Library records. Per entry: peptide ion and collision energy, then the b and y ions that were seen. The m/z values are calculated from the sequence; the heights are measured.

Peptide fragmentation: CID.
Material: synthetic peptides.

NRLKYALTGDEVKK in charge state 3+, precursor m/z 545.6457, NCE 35
271.151	10	b2
275.208	7	y2
338.200	7	b5++
374.276	19	y3
384.235	14	b3
388.711	5	y7++
430.261	14	b7++
445.253	7	y8++
480.785	16	b8++
503.319	62	y4
509.296	4	b9++
512.330	30	b4
562.303	7	y10++
566.809	23	b10++
618.346	8	y5
626.351	5	y11++
631.330	22	b11++
675.367	82	y6
680.865	29	b12++
682.893	3	y12++
744.912	66	b13++
746.431	100	b6
760.943	3	y13++
776.415	49	y7
859.515	7	b7
889.499	15	y8
960.562	7	b8
1360.722	1	b12

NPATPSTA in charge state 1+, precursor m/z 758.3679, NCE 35
283.140	9	b3
375.187	68	y4
384.188	100	b4
476.235	44	y5
481.241	2	b5
547.272	9	y6
568.273	9	b6
644.325	29	y7
669.320	29	b7

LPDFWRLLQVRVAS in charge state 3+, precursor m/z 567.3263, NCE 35
211.144	5	b2
408.214	2	b6++
432.257	2	y4
464.756	7	b7++
473.239	2	b4
521.330	14	y9++
531.325	14	y5
585.327	2	b9++
614.370	23	y10++
659.319	12	b5
687.904	21	y11++
745.417	63	y12++
772.468	2	y7
793.944	100	y13++
797.964	5	b13++

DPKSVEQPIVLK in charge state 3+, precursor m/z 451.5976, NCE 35
147.113	2	y1
171.095	1	b3++
213.087	3	b2
260.197	3	y2
285.205	32	y5++
328.666	16	b6++
341.182	2	b3
349.234	4	y6++
359.265	6	y3
392.695	100	b7++
413.755	19	y7++
428.214	2	b4
441.222	3	b8++
472.349	3	y4
497.764	3	b9++
527.282	6	b5
547.298	4	b10++
569.402	90	y5
570.853	36	y10++
603.840	5	b11++
619.379	1	y11++
656.325	16	b6
697.461	11	y6
784.384	11	b7

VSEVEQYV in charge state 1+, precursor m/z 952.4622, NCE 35
281.150	1	y2
316.150	3	b3
409.208	5	y3
415.219	3	b4
538.251	5	y4
544.261	5	b5
637.319	6	y5
672.320	27	b6
766.362	3	y6
835.383	100	b7
853.394	2	y7

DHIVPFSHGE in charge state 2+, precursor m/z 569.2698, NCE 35
253.093	37	b2
342.141	5	y3
366.177	60	b3
398.703	2	b7++
429.173	4	y4
465.246	42	b4
467.233	11	b8++
495.743	21	b9++
511.756	25	y9++
562.298	2	b5
576.241	2	y5
673.294	100	y6
709.367	3	b6
772.362	59	y7
796.399	16	b7
885.446	38	y8
933.458	1	b8
990.479	6	b9

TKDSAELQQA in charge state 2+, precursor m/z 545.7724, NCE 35
218.114	26	y2
230.150	13	b2
345.177	2	b3
346.172	37	y3
373.190	4	b7++
432.209	13	b4
437.219	20	b8++
459.256	43	y4
495.249	1	y9++
501.249	100	b9++
503.246	42	b5
588.299	19	y5
632.289	52	b6
659.336	10	y6
745.373	61	b7
746.368	12	y7
861.395	23	y8
873.431	67	b8